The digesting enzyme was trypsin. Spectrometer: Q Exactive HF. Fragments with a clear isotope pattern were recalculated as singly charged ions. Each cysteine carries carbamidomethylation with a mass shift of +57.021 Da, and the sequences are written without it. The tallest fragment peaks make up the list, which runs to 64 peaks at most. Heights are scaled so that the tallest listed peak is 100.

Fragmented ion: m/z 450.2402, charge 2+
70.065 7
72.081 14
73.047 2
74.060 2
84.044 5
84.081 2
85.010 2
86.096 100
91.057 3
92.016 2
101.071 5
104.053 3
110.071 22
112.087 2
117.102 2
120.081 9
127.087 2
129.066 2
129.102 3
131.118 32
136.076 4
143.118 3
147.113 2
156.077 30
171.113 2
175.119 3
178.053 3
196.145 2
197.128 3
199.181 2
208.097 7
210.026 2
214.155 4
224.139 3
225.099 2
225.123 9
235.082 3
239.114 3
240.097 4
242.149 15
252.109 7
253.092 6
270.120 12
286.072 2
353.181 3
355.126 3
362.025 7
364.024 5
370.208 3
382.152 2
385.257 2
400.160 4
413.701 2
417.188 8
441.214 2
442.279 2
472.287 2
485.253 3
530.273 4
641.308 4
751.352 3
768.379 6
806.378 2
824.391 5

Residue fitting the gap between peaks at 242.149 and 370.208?
Between the peaks lies a gap of 128.059, matching glutamine (Q), for which the residue mass is 128.059.

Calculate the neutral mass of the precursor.
First m/z − 1.00728, then × 2: 898.466 Da.

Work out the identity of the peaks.
84.044 = immonium Q-17 | 86.096 = immonium L/I | 101.071 = immonium Q | 110.071 = immonium H | 120.081 = immonium F | 156.077 = y1 | 214.155 = a2 | 224.139 = b2-18 | 225.123 = b2-17 | 242.149 = b2 | 252.109 = y2-18 | 253.092 = y2-17 | 270.120 = y2 | 353.181 = b3-17 | 370.208 = b3 | 400.160 = y3-17 | 417.188 = y3 | 530.273 = y4 | 641.308 = y5-17

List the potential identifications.
LQQLFNH
Reliability: 0.98